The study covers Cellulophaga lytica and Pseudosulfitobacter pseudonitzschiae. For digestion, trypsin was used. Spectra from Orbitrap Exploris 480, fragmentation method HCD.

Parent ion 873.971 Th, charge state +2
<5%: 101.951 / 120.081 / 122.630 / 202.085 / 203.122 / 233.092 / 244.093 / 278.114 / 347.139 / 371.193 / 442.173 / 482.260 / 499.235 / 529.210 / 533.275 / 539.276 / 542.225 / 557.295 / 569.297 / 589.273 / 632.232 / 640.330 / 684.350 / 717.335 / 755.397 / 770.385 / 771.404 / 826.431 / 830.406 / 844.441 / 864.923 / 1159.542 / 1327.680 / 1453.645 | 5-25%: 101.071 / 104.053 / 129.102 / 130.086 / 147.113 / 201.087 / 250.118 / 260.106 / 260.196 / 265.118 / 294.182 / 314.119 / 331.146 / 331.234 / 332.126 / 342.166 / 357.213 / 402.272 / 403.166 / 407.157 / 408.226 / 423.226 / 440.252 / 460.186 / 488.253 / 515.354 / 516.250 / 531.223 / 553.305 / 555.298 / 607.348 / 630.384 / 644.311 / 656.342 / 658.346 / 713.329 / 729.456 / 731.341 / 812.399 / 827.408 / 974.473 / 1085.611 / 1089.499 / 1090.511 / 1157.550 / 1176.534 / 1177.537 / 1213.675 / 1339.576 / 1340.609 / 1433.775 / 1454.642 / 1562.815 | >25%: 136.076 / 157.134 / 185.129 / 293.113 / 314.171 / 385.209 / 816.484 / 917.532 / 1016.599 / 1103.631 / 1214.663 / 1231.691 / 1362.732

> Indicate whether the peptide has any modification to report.
The answer is no.

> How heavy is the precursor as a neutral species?
The neutral mass is 1745.927 Da, from (m/z − 1.00728) × 2.

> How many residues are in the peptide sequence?
Residues: 17.

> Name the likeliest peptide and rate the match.
1. AIEAMQSVTSVDLAAIK [0.99]

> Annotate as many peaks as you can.
101.071,imm. Q
104.053,imm. M
129.102,y1-H2O
130.086,y1-NH3
147.113,y1
157.134,a2
185.129,b2
201.087,int EA
260.106,int MQ
260.196,y2
314.119,int EAM-H2O
314.171,b3
331.146,int AMQ
331.234,y3
332.126,int EAM
347.139,int MQS
357.213,a4
371.193,int DLAA
385.209,b4
402.272,y4
460.186,int EAMQ
488.253,a5
515.354,y5
516.250,b5
607.348,y12-H2O++
630.384,y6
644.311,b6
713.329,b7-H2O
729.456,y7
731.341,b7
812.399,b8-H2O
816.484,y8
830.406,b8
917.532,y9
1016.599,y10
1103.631,y11
1213.675,y12-H2O
1214.663,y12-NH3
1231.691,y12
1362.732,y13
1433.775,y14
1562.815,y15
Probably co-isolated: YENYSDFGNTFNFK, 2+, precursor 873.38. Ions: b2 293.113, y2 294.182, b3 407.157, y3 408.226, y5 656.342, y6 770.385, y7 827.408, y8 974.473, y9 1089.499, y10 1176.534, y12 1453.645